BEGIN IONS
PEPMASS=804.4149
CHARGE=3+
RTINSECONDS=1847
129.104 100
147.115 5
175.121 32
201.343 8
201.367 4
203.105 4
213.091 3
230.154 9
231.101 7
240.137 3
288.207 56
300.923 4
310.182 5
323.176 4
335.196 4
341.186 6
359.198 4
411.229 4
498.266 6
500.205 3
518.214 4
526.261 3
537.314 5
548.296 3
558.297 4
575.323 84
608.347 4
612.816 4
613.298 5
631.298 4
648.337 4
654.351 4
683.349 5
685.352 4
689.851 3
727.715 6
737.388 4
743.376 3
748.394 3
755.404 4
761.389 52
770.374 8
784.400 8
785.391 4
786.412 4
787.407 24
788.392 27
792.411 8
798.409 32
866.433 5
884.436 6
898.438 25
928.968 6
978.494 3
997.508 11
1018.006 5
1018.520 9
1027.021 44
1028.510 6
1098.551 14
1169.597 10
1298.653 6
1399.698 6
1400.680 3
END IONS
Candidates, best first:
* ETKPVAEEKTEATVNTNASTYK (prob. 99%)
Mods: none
Formula: C102H167N27O40
Theoretical neutral mass: 2410.1864 Da
Mass error: +15.1 ppm
Bonds covered: 17 of 21
Precursor neutral mass: 2410.223 Da
Marked peaks:
129.104: y1-18
1027.021: y19^2
798.409: precursor-18^3
898.438: y8
1098.551: y10
997.508: y9
1169.597: y11
1018.520: y19-17^2
784.400: y7
231.101: b2
341.186: b3-18
498.266: y4
727.715: y20^3
1399.698: y13
928.968: y17^2
1298.653: y12
537.314: b5-18
1018.006: y19-18^2
310.182: y2
147.115: y1
683.349: y6
866.433: b8-18
648.337: b12-18^2
612.816: b11-18^2
737.388: b7-18
608.347: b6-18
203.105: a2
359.198: b3
654.351: int. PVAEEK
411.229: y3
755.404: b7
748.394: b14-18^2
213.091: b2-18
526.261: int. PVAEE
548.296: b10-18^2
978.494: y18^2

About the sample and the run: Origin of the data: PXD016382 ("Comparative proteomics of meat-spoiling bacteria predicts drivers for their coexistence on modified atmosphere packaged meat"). Conditions of this sample: material: bacterial cells; medium: meat simulation medium; time: exponential growth phase. Enzymatic digestion was performed using trypsin. Acquired on Q Exactive HF-X with HCD.